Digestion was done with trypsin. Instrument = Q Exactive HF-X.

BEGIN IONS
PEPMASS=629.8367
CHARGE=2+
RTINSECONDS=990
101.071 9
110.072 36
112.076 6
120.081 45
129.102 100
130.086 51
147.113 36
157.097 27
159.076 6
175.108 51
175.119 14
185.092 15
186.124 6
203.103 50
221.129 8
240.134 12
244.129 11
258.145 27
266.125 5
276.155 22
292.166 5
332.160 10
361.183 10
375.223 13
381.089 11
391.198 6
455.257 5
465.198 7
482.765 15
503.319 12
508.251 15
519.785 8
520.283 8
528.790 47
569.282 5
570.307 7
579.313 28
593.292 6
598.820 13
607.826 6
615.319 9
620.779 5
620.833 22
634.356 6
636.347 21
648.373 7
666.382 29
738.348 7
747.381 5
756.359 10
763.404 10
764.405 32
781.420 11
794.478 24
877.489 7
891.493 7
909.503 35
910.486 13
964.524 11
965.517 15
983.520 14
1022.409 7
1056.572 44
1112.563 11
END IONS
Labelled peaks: 147.113 y1, 276.155 y2, 375.223 y3, 503.319 y4, 666.382 y5, 794.478 y6, 909.503 y7, 455.257 y7++, 1056.572 y8, 528.790 y8++, 579.313 y9++, 203.103 b2, 465.198 b4, 593.292 b5, 756.359 b6, 983.520 b8, 1112.563 b9, 129.102 y1-H2O, 130.086 y1-NH3, 258.145 y2-H2O, 648.373 y5-H2O, 891.493 y7-H2O, 519.785 y8-H2O++, 570.307 y9-H2O++, 185.092 b2-H2O, 332.160 b3-H2O, 738.348 b6-H2O, 965.517 b8-H2O, 175.108 a2, 620.833 precursor-H2O++, 244.129 internal-DK, 292.166 internal-KY, 391.198 internal-FDK, 120.081 immonium F, 520.283 y8-H2O++ M+1
Possible sequences:
#1 TTFDKYKVEK (99%)
Formula: C58H91N13O18 | Monoisotopic mass: 1257.6605 Da | Precursor error: -1.3 ppm | Explained intensity: 70% | Observed mass: 1257.659 Da